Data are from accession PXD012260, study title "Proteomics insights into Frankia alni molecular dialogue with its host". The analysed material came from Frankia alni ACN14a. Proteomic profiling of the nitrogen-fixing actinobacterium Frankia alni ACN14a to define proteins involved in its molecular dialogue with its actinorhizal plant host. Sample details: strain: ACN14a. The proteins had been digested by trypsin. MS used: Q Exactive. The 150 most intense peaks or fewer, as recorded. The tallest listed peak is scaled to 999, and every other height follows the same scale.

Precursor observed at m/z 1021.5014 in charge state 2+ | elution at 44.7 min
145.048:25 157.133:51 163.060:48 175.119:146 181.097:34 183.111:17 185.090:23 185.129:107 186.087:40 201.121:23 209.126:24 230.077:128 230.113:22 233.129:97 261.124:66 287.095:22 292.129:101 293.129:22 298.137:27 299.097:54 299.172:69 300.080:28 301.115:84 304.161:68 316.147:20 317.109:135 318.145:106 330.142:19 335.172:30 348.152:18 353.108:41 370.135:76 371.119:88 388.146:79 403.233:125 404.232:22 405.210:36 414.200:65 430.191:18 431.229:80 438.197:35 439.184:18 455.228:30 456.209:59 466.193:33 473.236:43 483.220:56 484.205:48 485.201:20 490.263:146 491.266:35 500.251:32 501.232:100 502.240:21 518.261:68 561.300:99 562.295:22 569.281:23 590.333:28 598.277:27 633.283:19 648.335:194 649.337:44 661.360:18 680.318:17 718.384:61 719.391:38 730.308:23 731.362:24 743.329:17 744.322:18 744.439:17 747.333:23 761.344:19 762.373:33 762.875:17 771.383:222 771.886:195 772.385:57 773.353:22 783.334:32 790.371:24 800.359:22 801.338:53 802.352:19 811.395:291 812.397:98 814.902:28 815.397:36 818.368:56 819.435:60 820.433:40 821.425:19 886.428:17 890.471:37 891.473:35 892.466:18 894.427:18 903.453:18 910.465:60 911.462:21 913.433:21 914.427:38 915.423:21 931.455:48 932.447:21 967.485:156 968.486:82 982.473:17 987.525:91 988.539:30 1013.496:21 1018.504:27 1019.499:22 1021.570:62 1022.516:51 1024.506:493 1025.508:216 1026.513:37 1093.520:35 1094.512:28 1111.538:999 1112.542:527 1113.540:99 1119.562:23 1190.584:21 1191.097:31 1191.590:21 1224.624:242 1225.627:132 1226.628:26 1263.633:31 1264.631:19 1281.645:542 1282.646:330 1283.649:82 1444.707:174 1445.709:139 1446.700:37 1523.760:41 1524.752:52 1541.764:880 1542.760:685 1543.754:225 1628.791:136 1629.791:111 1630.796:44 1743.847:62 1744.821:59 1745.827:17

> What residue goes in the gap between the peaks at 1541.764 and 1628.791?
Here the gap is 87.027, a match for serine (S) with its residue mass of 87.032.

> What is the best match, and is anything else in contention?
IANDSPYGLSGGVYSASVER, probability 90%

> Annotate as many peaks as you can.
mz,ion
175.119,y1+
304.161,y2+
403.233,y3+
490.263,y4+
561.300,y5+
648.335,y6+
811.395,y7+
910.465,y8+
967.485,y9+
1024.506,y10+
1111.538,y11+
1224.624,y12+
1281.645,y13+
1444.707,y14+
1541.764,y15+
771.383,y15++
1628.791,y16+
814.902,y16++
185.129,b2+
299.172,b3+
414.200,b4+
501.232,b5+
761.344,b7+
818.368,b8+
931.455,b9+
473.236,y4-NH3+
1093.520,y11-H2O+
1263.633,y13-H2O+
1523.760,y15-H2O+
762.373,y15-H2O++
483.220,b5-H2O+
484.205,b5-NH3+
743.329,b7-H2O+
744.322,b7-NH3+
800.359,b8-H2O+
801.338,b8-NH3+
914.427,b9-NH3+
157.133,a2+
790.371,a8+
903.453,a9+
186.087,int(AN)
230.077,int(ND)
233.129,int(PY-CO)
261.124,int(PY)
299.097,int(NDS-H2O)
301.115,int(AND)
317.109,int(NDS)
318.145,int(PYG)
388.146,int(ANDS)
431.229,int(PYGL)
518.261,int(PYGLS)
491.266,y4+ isotope
502.240,b5+ isotope
649.337,y6+ isotope
762.875,y15-H2O++ isotope
771.886,y15++ isotope
772.385,y15++ 2nd isotope
812.397,y7+ isotope
815.397,y16++ isotope
911.462,y8+ isotope
915.423,b9-NH3+ isotope
968.486,y9+ isotope
1025.508,y10+ isotope
1026.513,y10+ 2nd isotope
1112.542,y11+ isotope
1113.540,y11+ 2nd isotope
1225.627,y12+ isotope
1226.628,y12+ 2nd isotope
1264.631,y13-H2O+ isotope
1282.646,y13+ isotope
1283.649,y13+ 2nd isotope
1445.709,y14+ isotope
1446.700,y14+ 2nd isotope
1524.752,y15-H2O+ isotope
1542.760,y15+ isotope
1543.754,y15+ 2nd isotope
1629.791,y16+ isotope
1630.796,y16+ 2nd isotope

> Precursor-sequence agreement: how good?
The theoretical value, m/z 1021.4949, yields a relative error of +6.4 ppm.